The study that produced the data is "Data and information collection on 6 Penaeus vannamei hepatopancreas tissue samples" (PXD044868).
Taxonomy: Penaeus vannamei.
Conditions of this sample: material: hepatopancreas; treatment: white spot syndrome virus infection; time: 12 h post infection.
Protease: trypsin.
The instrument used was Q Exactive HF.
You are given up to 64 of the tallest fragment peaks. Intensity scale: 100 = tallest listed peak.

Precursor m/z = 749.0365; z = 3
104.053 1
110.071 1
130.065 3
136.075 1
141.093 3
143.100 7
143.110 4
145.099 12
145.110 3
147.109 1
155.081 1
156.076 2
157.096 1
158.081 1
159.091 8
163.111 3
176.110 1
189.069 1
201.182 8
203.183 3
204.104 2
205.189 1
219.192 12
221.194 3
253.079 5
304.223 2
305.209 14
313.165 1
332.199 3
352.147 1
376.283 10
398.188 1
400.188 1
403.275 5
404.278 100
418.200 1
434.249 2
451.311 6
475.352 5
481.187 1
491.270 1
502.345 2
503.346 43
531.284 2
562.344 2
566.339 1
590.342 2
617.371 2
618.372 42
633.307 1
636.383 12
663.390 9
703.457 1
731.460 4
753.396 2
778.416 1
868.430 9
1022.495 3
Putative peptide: [+304.2054]-EGVYDPGWGMADPDK[+304.2054] [probable, 90%]
PTMs: an iTRAQ 8-plex tag on the N-terminus and an iTRAQ 8-plex tag on K15; Calculated monoisotopic mass: 2244.0982 Da; Matched intensity: 17%; Cleavages seen: 10 of 14; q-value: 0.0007; Neutral mass: 2244.088 Da; Order taken from the database: P6-G7, W8-A11
Marked peaks:
104.053 imm. M
136.075 imm. Y
159.091 imm. W
305.209 cleaved tag
332.199 y3²⁺
434.249 b1
451.311 y1
491.270 b2
562.344 a3
566.339 y2
590.342 b3
663.390 y3
753.396 b4
778.416 y4
868.430 b5
1022.495 b7